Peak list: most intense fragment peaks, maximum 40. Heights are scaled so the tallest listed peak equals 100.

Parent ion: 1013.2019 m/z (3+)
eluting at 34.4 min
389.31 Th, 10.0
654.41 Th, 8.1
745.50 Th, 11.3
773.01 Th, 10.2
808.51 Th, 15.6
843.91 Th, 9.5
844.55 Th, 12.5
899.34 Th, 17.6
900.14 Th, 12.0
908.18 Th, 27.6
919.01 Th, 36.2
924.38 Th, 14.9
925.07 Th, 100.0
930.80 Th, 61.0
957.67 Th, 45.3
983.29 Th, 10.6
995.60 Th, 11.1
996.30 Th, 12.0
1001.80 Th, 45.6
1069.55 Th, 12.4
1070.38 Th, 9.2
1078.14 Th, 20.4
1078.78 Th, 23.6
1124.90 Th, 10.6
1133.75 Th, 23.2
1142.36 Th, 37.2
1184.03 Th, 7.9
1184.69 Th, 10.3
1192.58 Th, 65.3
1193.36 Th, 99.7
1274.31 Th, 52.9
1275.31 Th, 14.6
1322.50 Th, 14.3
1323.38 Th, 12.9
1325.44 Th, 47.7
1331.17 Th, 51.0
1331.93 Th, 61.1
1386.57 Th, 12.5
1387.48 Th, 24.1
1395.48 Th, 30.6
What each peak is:
389.31: y4
745.50: y7 +KID
773.01: y15²⁺
808.51: y16²⁺ +A
908.18: y18²⁺ +QA
957.67: y19²⁺ +V
1078.14: y21²⁺ +QL
1142.36: y22²⁺ +Q
1192.58: y23²⁺ +T
1274.31: y24²⁺ +Y
1331.17: y25²⁺ +N
1395.48: y26²⁺ +Q
930.80: y26³⁺
654.41: b5
1325.44: b24²⁺
843.91: y17²⁺ or y24-H2O³⁺
Matches: {"TFQNYTQQLVQAAQAGNKSTIKIDNGAK": 0.99}
Modifications: none
Calculated mass: 3036.5629 Da
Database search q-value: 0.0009
Protein's organism: Lactiplantibacillus plantarum
Observed mass: 3036.584 Da

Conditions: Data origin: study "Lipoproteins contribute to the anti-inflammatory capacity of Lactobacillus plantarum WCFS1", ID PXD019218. Sample source (organism): Lactiplantibacillus plantarum WCFS1. Experimental condition: strain: WCFS1; material: culture supernatant proteins; medium: chemically defined medium; extract: TCA precipitation, SDS-PAGE gel slices; genotype: lgt deletion mutant; fraction: gel slice 5. Enzyme: trypsin. Fragment spectra were generated by CID and measured on LTQ Orbitrap. Fragment masses are of low resolution, good to about 0.5 m/z.